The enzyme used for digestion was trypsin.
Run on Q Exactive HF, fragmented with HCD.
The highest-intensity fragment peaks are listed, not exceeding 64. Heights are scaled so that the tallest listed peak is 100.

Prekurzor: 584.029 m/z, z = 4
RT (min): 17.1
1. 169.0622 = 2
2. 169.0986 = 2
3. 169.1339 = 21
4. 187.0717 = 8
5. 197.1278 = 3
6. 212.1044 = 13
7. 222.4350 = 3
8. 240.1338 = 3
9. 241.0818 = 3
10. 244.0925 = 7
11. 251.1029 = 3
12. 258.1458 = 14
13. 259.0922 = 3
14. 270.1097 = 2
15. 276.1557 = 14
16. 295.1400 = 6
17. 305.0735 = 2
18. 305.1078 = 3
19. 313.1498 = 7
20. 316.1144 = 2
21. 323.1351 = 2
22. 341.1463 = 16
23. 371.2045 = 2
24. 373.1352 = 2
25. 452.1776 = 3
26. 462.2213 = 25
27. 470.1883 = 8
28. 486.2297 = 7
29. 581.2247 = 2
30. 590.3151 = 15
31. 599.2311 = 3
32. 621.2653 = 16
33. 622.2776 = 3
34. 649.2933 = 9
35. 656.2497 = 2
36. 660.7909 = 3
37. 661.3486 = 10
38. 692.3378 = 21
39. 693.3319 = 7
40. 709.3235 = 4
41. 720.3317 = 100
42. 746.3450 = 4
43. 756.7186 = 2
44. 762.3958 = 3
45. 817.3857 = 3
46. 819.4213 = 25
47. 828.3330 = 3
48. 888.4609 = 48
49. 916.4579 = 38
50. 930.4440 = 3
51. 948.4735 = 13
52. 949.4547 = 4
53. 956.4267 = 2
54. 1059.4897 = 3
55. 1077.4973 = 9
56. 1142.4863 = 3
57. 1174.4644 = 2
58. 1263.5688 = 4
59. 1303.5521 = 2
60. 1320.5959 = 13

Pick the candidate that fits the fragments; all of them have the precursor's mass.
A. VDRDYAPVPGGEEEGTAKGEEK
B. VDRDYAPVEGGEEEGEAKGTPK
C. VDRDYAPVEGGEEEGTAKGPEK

VDRDYAPVPGGEEEGTAKGEEK, option A. Count of matched b and y ions: 19 for A, 7 for B and 8 for C.

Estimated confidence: high
Fragment assignments:
276.1557: y2+
462.2213: y4+
590.3151: y5+
661.3486: y6+
762.3958: y7+
819.4213: y8+
948.4735: y9+
1077.4973: y10+
1263.5688: y12+
1320.5959: y13+
660.7909: y13++
709.3235: y14++
371.2045: b3+
486.2297: b4+
649.2933: b5+
720.3317: b6+
817.3857: b7+
916.4579: b8+
693.3319: b13++
258.1458: y2-H2O+
930.4440: y9-H2O+
1059.4897: y10-H2O+
1303.5521: y13-NH3+
956.4267: b19-NH3++
692.3378: a6+
888.4609: a8+
169.0622: GE-H2O internal
169.0986: AP internal
169.1339: PV-CO internal
187.0717: GE internal
197.1278: PV internal
212.1044: PGG internal
241.0818: EE-H2O internal
244.0925: GGE internal
259.0922: EE internal
316.1144: GEE internal
341.1463: PGGE internal
373.1352: GGEE internal
470.1883: PGGEE internal
599.2311: PGGEEE internal